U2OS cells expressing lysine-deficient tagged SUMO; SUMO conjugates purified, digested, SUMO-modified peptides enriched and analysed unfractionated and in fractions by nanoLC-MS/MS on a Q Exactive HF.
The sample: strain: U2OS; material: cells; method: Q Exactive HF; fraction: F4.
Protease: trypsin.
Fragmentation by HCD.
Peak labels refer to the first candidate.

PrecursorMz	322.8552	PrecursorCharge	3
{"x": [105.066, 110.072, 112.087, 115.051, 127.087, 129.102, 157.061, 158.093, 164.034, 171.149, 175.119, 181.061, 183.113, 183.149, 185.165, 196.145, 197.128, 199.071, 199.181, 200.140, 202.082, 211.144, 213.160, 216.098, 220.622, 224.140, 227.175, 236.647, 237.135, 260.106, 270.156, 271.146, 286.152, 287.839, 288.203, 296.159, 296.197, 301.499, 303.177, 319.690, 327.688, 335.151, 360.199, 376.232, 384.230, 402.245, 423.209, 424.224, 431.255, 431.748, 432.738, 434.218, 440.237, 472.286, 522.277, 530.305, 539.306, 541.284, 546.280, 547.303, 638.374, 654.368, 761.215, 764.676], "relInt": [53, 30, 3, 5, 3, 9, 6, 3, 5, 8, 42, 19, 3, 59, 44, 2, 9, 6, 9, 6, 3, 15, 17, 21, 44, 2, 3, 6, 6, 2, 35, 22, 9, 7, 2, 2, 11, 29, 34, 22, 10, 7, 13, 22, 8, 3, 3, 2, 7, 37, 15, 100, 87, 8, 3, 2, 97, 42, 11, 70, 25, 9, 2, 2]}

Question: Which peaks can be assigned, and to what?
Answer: y1 +R at 175.119, y2 +Q at 303.177, y3 +H at 440.237, y3 2+ at 220.622, y4 +V at 539.306, y4 2+ at 270.156, y5 +V at 638.374, y5 2+ at 319.690, y6 2+ +L at 376.232, b2 +SQ at 216.098, y1-NH3 at 158.093, y2-NH3 at 286.152, y3-NH3 at 423.209, y4-NH3 at 522.277, y7-NH3 2+ at 431.748, b2-NH3 at 199.071, int LV-CO at 185.165, int LV at 213.160, int VH at 237.135, imm(H) at 110.072, imm(R-NH3) at 112.087

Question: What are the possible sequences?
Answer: SQLVVHQR
ID confidence: 99%

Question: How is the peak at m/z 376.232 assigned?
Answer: m/z 376.232, ion y6 2+, the last 6 residues (LVVHQR), charge 2+.

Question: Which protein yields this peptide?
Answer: Zinc finger and SCAN domain-containing protein 2 (ZSCAN2, Q7Z7L9), residues 515 to 522.

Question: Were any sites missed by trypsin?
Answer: The peptide contains none.